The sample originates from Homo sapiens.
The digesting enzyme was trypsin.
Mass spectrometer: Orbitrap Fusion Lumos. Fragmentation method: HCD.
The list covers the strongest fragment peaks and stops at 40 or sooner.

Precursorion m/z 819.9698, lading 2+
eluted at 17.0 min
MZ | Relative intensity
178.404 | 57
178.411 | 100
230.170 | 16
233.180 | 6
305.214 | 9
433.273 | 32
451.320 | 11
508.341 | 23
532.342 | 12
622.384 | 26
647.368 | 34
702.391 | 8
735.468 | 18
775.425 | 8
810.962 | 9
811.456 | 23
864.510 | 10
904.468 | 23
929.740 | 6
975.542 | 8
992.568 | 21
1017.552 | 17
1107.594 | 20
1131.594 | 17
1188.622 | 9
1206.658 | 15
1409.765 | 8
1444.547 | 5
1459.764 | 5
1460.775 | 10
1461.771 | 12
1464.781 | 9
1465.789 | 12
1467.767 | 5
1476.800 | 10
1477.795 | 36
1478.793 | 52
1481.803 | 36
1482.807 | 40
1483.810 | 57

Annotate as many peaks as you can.
305.214	intact tag
433.273	b1+
451.320	y1+
508.341	y2+
532.342	b2+
622.384	y3+
647.368	b3+
735.468	y4+
775.425	b4+
810.962	prec-H2O++
811.456	prec-NH3++
864.510	y5+
904.468	b5+
975.542	y6-NH3+
992.568	y6+
1017.552	b6+
1107.594	y7+
1131.594	b7+
1188.622	b8+
1206.658	y8+

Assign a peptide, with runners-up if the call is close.
[TMTpro]-QVDQELNGK[TMTpro] (0.99)

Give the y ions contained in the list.
y1, y2, y3, y4, y5, y6, y7 and y8.

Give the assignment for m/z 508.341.
Ion y2+ is the peak at m/z 508.341: the last 2 residues (GK), charge 1+.

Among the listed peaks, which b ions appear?
b1, b2, b3, b4, b5, b6, b7 and b8.

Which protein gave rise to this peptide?
BCL2/adenovirus E1B 19 kDa protein-interacting protein 2 (BNIP2, Q12982), residues 298 to 306.